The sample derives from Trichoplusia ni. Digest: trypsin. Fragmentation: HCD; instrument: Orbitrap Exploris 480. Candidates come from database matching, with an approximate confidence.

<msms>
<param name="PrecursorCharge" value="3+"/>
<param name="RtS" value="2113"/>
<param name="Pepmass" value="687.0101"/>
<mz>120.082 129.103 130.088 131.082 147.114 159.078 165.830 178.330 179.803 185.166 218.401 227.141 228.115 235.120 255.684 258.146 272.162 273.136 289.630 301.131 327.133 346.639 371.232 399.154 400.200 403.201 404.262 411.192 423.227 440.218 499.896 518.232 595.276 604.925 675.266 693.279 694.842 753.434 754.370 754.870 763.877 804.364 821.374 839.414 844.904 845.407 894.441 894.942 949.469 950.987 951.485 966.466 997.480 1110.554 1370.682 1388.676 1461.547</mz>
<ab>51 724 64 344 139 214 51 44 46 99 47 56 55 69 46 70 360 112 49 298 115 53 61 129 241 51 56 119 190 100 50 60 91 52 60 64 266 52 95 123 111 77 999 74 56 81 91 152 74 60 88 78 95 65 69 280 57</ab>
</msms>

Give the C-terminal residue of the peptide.
It is lysine (K).

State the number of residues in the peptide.
It contains 18 residues.

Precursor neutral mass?
From (m/z − 1.00728) × 3 we get 2058.008 Da.

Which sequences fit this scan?
SAIVYHPDNLKPEGDFEK
Confidence: very high, 99%

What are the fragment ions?
y1+ (147.114) | y3+ (423.227) | y5+ (595.276) | y7+ (821.374) | y7++ (411.192) | y8+ (949.469) | y12+ (1388.676) | y12++ (694.842) | y14++ (844.904) | y15++ (894.441) | y16++ (950.987) | b2+ (159.078) | b3+ (272.162) | b4+ (371.232) | b9+ (997.480) | y1-H2O+ (129.103) | y1-NH3+ (130.088) | y2-H2O+ (258.146) | y5-NH3++ (289.630) | y13-H2O++ (754.370) | a2+ (131.082) | HP internal (235.120) | YH-CO internal (273.136) | YH internal (301.131) | PDN internal (327.133) | PEGD internal (399.154) | VYH internal (400.200) | PDNL internal (440.218) | PEGDFE internal (675.266) | immonium F (120.082) | y13-H2O++ iso1 (754.870) | y14++ iso1 (845.407) | y15++ iso1 (894.942) | y16++ iso1 (951.485)

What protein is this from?
Titin isoform X1 (LOC113495447, A0A7E5VNR1), residues 3419 to 3436.

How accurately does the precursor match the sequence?
Computed m/z 687.0092, giving +1.3 ppm error.

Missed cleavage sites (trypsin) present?
None were missed.

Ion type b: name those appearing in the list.
b2, b3, b4 and b9.